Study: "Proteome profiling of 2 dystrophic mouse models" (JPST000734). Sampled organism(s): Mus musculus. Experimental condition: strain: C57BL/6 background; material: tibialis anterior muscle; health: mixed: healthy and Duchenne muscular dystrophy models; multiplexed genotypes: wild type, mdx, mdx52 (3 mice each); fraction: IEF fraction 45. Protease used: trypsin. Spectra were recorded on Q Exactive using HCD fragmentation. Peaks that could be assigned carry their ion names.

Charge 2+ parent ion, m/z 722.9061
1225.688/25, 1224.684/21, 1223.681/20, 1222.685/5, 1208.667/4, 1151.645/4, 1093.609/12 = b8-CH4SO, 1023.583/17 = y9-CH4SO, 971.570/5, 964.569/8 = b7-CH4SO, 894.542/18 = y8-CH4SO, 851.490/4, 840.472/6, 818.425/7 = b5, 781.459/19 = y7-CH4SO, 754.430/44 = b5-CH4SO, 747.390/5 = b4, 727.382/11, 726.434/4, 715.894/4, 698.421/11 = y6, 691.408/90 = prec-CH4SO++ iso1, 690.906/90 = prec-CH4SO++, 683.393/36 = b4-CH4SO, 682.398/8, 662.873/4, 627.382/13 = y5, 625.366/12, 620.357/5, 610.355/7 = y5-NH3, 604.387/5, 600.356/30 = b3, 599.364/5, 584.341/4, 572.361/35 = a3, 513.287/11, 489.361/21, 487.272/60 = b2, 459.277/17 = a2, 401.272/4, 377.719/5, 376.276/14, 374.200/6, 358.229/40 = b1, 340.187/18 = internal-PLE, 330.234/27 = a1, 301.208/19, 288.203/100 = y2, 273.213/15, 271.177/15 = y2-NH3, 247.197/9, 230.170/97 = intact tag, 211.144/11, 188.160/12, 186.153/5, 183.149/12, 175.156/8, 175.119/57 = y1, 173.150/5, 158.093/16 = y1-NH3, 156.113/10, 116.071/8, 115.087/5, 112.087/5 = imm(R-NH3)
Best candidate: [TMT6plex]-QEIM[Oxidation]APLELR (confidence 0.99)
Formula: C60[13C]4H110N15[15N]O19S; Precursor mass error: +1.2 ppm; Bond coverage: 7 of 9; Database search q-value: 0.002; Protein match: Cardiomyopathy-associated protein 5 (Cmya5, Q70KF4); Protein's organism: Mus musculus; Precursor neutral mass: 1443.798 Da; Order not shown by the fragments: P6-E8
Likely interfering peptide: [TMT6plex]-APDVDIK[TMT6plex]GPNVDIK[TMT6plex], 3+, precursor 723.44. Ions: 376.276 -> y1 | 489.361 -> y2 | 513.287 -> b3 | 604.387 -> y3 | 727.382 -> b5 | 840.472 -> b6 | 971.570 -> y7